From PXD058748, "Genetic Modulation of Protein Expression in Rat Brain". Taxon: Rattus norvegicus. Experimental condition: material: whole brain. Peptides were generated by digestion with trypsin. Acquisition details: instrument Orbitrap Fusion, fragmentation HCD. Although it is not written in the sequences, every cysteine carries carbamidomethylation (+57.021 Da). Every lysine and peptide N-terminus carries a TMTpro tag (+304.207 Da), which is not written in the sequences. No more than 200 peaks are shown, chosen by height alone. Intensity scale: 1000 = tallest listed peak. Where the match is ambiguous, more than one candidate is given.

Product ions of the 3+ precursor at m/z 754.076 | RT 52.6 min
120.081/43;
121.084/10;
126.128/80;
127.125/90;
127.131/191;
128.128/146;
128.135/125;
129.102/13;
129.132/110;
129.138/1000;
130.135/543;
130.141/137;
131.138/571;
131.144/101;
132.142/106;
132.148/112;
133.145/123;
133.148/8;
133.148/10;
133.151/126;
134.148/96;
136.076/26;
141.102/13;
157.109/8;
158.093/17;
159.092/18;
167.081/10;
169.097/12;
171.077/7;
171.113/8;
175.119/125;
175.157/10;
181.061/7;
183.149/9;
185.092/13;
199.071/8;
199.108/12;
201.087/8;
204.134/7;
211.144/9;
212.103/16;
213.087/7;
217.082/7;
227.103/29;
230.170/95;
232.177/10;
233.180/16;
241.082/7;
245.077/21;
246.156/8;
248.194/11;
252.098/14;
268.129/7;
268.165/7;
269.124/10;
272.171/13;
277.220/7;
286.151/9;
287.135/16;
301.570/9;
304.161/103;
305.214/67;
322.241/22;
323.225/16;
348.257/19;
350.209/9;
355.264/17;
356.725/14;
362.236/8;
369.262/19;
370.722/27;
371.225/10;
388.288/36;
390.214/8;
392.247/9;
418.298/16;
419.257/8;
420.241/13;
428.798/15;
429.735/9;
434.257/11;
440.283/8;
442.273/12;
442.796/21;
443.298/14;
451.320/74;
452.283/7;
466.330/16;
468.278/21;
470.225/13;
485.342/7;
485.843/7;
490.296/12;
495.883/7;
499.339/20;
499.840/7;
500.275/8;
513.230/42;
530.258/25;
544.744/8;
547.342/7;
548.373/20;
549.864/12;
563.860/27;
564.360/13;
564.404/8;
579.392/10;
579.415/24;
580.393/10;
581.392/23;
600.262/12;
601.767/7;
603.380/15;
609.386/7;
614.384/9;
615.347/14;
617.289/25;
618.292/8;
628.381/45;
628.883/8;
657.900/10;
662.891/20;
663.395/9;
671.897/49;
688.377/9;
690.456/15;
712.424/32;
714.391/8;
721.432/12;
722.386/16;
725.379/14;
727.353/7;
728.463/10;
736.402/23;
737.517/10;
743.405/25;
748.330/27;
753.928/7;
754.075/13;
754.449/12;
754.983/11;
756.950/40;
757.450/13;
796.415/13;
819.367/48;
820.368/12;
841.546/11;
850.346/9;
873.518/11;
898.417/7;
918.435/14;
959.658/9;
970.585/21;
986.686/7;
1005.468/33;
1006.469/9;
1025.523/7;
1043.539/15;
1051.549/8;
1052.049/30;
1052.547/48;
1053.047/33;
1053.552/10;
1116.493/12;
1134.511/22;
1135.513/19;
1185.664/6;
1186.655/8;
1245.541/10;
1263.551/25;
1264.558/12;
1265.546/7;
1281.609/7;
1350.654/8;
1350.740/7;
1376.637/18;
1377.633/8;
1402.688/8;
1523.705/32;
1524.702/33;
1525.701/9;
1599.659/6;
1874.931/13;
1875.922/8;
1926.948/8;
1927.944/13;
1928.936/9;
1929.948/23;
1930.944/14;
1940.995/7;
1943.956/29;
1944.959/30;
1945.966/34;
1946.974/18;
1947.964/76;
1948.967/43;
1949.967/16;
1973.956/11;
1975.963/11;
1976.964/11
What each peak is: 175.119 (y1), 304.161 (y2), 530.258 (y4), 617.289 (y5), 748.330 (y6), 819.367 (y7), 918.435 (y8), 1005.468 (y9), 1134.511 (y10), 1263.551 (y11), 1376.637 (y12), 1523.705 (y13), 737.517 (b1), 369.262 (b1 2+), 442.796 (b2 2+), 499.339 (b3 2+), 563.860 (b4 2+), 628.381 (b5 2+), 671.897 (b6 2+), 721.432 (b7 2+), 756.950 (b8 2+), 157.109 (y1-H2O), 158.093 (y1-NH3), 286.151 (y2-H2O), 287.135 (y2-NH3), 513.230 (y4-NH3), 600.262 (y5-NH3), 1116.493 (y10-H2O), 1245.541 (y11-H2O), 662.891 (b6-H2O 2+), 712.424 (b7-H2O 2+), 754.075 (precursor 3+), 167.081 (internal-SP-H2O), 171.113 (internal-VA), 185.092 (internal-SP), 199.071 (internal-ES-H2O), 199.108 (internal-PE-CO), 217.082 (internal-ES), 227.103 (internal-PE), 120.081 (immonium F), 305.214 (cleaved tag), 126.128 (reporter ion), 127.125 (reporter ion), 127.131 (reporter ion), 128.128 (reporter ion), 128.135 (reporter ion), 129.132 (reporter ion), 129.138 (reporter ion), 130.135 (reporter ion), 130.141 (reporter ion), 131.138 (reporter ion), 131.144 (reporter ion), 132.142 (reporter ion), 132.148 (reporter ion), 133.145 (reporter ion), 133.148 (reporter ion), 133.148 (reporter ion), 133.151 (reporter ion), 134.148 (reporter ion), 121.084 (immonium F isotope), 443.298 (b2 2+ isotope), 499.840 (b3 2+ isotope), 564.360 (b4 2+ isotope), 618.292 (y5 isotope), 628.883 (b5 2+ isotope), 663.395 (b6-H2O 2+ isotope), 757.450 (b8 2+ isotope), 820.368 (y7 isotope), 1006.469 (y9 isotope), 1135.513 (y10 isotope), 1264.558 (y11 isotope), 1377.633 (y12 isotope), 1524.702 (y13 isotope), 1525.701 (y13 2nd isotope)
Call: KFLEESVAMSPEER
P(correct): 0.99
Runners-up: none found
Molecular formula: C87[13C]14H164N20[15N]4O31S
Cleavages seen: 12 of 13
Source protein: Ubiquitin carboxyl-terminal hydrolase isozyme L3 (Uchl3, Q91Y78)
Taxon: Rattus norvegicus
Precursor neutral mass: 2259.206 Da
Residues the ladder does not order: P11-E12